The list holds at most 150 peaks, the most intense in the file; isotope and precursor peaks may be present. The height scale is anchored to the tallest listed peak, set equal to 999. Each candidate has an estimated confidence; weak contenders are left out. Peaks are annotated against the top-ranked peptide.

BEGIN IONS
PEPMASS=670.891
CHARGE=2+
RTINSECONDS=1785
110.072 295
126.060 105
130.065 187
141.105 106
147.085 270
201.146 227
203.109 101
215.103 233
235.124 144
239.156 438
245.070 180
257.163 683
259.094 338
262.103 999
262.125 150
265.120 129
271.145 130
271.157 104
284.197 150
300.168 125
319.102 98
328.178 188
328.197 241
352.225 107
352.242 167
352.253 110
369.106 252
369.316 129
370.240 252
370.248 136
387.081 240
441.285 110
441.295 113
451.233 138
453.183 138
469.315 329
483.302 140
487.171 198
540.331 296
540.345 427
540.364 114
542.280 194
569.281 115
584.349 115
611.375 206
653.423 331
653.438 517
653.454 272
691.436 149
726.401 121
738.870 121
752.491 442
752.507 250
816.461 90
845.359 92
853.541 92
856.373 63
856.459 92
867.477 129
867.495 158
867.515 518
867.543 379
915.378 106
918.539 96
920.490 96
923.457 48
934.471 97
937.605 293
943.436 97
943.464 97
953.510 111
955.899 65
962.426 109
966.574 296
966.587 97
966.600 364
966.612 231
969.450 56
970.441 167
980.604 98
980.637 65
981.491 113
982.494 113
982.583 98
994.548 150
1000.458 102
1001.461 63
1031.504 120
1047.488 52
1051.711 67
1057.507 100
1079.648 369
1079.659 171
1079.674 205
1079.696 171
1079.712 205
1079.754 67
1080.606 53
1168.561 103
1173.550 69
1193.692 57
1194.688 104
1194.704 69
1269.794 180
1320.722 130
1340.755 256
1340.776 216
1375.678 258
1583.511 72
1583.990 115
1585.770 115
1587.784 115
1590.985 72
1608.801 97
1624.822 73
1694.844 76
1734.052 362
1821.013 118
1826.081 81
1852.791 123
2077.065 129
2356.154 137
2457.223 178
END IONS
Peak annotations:
  262.103 y2
  257.163 b3
  370.248 b4
  469.315 b5
  540.345 b6
  653.438 b7
  752.507 b8
  867.543 b9
  966.600 b10
  1079.674 b11
  1194.688 b12
  352.242 b4-H2O
  1340.776 precursor
  284.197 internal LVA
Suggested sequence: AGKLVAIVDVIDQ (confidence 0.99)
Mods: none
Molecular formula: C60H105N15O19
Theoretical neutral mass: 1339.7711 Da
Share of listed intensity explained: 23%
Bond coverage: 10 of 12
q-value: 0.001
Protein match: Large ribosomal subunit protein eL14 (RPL14, P50914)
Location: 21-33
Order not shown by the fragments: A1-K3

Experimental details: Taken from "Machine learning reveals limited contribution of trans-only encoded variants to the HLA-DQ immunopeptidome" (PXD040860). Organism: Homo sapiens. The peptides were analyzed without enzymatic digestion. Spectra from TripleTOF 5600.